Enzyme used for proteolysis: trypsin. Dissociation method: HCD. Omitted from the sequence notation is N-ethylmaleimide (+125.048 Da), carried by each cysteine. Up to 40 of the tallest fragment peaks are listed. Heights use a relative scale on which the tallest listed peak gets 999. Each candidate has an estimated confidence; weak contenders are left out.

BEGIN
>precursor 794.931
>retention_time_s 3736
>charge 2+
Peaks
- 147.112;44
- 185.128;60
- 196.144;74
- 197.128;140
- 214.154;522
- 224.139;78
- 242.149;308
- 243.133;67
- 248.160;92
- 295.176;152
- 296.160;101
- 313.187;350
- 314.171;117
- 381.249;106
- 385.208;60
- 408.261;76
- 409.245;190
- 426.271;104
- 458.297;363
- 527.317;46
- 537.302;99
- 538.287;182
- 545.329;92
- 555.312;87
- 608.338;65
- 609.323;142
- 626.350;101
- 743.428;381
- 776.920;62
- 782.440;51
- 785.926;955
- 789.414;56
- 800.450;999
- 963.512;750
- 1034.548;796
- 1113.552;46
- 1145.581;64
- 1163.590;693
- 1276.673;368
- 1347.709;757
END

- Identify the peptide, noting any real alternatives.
  QIALEAYGPTSPLTK
Posterior probability: 99%
Lower-ranked matches: -

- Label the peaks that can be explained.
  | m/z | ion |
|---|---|
| 147.112 | y1 |
| 185.128 | internal IA |
| 214.154 | a2 |
| 224.139 | b2-H2O |
| 242.149 | b2 |
| 243.133 | internal LE |
| 248.160 | y2 |
| 295.176 | b3-H2O |
| 296.160 | b3-NH3 |
| 313.187 | b3 |
| 314.171 | internal ALE |
| 385.208 | internal ALEA |
| 408.261 | b4-H2O |
| 409.245 | b4-NH3 |
| 426.271 | b4 |
| 458.297 | y4 |
| 527.317 | y5-H2O |
| 537.302 | b5-H2O |
| 538.287 | b5-NH3 |
| 545.329 | y5 |
| 555.312 | b5 |
| 608.338 | b6-H2O |
| 609.323 | b6-NH3 |
| 626.350 | b6 |
| 743.428 | y7 |
| 782.440 | y8-H2O |
| 785.926 | parent-H2O++ |
| 789.414 | b7 |
| 800.450 | y8 |
| 963.512 | y9 |
| 1034.548 | y10 |
| 1113.552 | b11-H2O |
| 1145.581 | y11-H2O |
| 1163.590 | y11 |
| 1276.673 | y12 |
| 1347.709 | y13 |